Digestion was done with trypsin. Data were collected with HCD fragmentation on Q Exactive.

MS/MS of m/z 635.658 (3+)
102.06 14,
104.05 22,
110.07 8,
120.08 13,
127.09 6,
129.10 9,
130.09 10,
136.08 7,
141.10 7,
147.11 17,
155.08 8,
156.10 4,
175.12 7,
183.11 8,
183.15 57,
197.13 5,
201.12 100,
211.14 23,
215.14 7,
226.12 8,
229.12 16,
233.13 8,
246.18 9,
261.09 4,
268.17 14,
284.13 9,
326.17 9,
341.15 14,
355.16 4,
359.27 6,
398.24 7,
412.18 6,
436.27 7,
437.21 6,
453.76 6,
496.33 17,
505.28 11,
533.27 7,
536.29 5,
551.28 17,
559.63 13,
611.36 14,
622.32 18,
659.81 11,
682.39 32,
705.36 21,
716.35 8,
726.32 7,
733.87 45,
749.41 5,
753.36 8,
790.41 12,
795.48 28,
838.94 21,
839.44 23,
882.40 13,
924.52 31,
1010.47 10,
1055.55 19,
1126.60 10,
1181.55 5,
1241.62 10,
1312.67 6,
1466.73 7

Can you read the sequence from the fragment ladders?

From precursor m/z 635.658 and charge 3+, the neutral mass comes to 1903.952 Da.

Start at 19.018 (water plus a proton) and follow the y series from the C-terminus:
y1 147.11: +128.09 = K
y2 246.18: +99.07 = V
y3 359.27: +113.09 = L/I
y4 496.33: +137.06 = H
y5 611.36: +115.03 = D
y6 682.39: +71.03 = A
y7 795.48: +113.09 = L/I
y8 924.52: +129.04 = E
y9 1055.55: +131.03 = M
y10 1126.60: +71.05 = A
y11 1241.62: +115.02 = D
y12 1312.67: +71.05 = A
y14 1466.73: +154.06 = a gap consistent with G + P
Taking the last y ion from MH+ leaves 438.23 = a gap, left open

b ladder, read from the N-terminal end, beginning with a proton (1.007):
b2 229.12: +228.11 = a gap consistent with D + L/I, or E + V, or M + P
b3 326.17: +97.05 = P

Joining the ladders at b 326.17 and y 1466.73: 113.07 = L/I

These singly charged ions give only part of the sequence: <gap 228.11>PL<gap 154.06>ADAMELADHLVK. Leu and Ile weigh the same, so both are written L.

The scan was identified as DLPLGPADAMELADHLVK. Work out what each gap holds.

DL weighs 228.111, for the gap of 228.11.
GP weighs 154.074, for the gap of 154.06.
Its calculated mass is 1903.971 Da, and the precursor gives 1903.952.

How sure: 90%
Ions assigned: 102.06 is imm E, 104.05 is imm M, 110.07 is imm H, 127.09 is internal GP-CO, 129.10 is y_1-H2O, 130.09 is y_1-NH3, 147.11 is y_1, 155.08 is internal GP, 183.15 is internal LP-CO, 201.12 is a_2, 211.14 is internal LP, 226.12 is internal GPA, 229.12 is b_2, 246.18 is y_2, 261.09 is internal ME, 268.17 is internal PLG, 284.13 is internal PAD, 326.17 is b_3, 341.15 is internal GPAD, 355.16 is internal PADA, 359.27 is y_3, 398.24 is y_7^2+, 437.21 is internal LADH, 453.76 is y_8-H2O^2+, 496.33 is y_4, 551.28 is internal PLGPAD, 559.63 is y_16^3+, 611.36 is y_5, 682.39 is y_6, 705.36 is y_13^2+, 733.87 is y_14^2+, 790.41 is y_15^2+, 795.48 is y_7, 838.94 is y_16^2+, 839.44 is y_16^2+ M+1, 924.52 is y_8, 1055.55 is y_9, 1126.60 is y_10, 1241.62 is y_11, 1312.67 is y_12, 1466.73 is y_14